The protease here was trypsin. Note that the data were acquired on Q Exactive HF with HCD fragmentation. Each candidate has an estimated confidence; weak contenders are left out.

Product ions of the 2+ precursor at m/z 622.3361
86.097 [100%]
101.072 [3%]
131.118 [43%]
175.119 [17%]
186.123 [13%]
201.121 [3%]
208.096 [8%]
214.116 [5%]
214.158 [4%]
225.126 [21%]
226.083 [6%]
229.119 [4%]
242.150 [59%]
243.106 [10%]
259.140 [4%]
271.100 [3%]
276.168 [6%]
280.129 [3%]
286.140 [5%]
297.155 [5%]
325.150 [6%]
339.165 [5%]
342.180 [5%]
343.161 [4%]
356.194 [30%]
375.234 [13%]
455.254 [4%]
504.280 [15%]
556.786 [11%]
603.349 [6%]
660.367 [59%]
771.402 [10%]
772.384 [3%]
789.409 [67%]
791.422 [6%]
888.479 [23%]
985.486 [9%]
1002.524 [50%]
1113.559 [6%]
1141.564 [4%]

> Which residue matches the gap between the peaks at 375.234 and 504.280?
Gap: 129.046 | Match: glutamate (E) | Residue mass: 129.043

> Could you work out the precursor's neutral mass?
From (m/z − 1.00728) × 2 we get 1242.658 Da.

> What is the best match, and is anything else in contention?
IQNVEGVEVTR (almost certain)

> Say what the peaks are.
y1 175.119 | y2 276.168 | y3 375.234 | y4 504.280 | y5 603.349 | y6 660.367 | y7 789.409 | y8 888.479 | y9 1002.524 | b2 242.150 | b3 356.194 | b4 455.254 | y2-NH3 259.140 | y7-H2O 771.402 | y7-NH3 772.384 | y9-NH3 985.486 | y10-NH3 1113.559 | y10-H2O++ 556.786 | b2-NH3 225.126 | b3-NH3 339.165 | a2 214.158 | int. VT 201.121 | int. VE 229.119 | int. VEG 286.140 | int. NVE-H2O 325.150 | int. QNV 342.180 | int. NVE 343.161 | immonium L/I 86.097 | immonium Q 101.072

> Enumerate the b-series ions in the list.
b2, b3 and b4.

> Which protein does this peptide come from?
Glyceraldehyde-3-phosphate dehydrogenase (gap, A0A0H2ZNS0, Streptococcus pneumoniae), residues 21 to 31.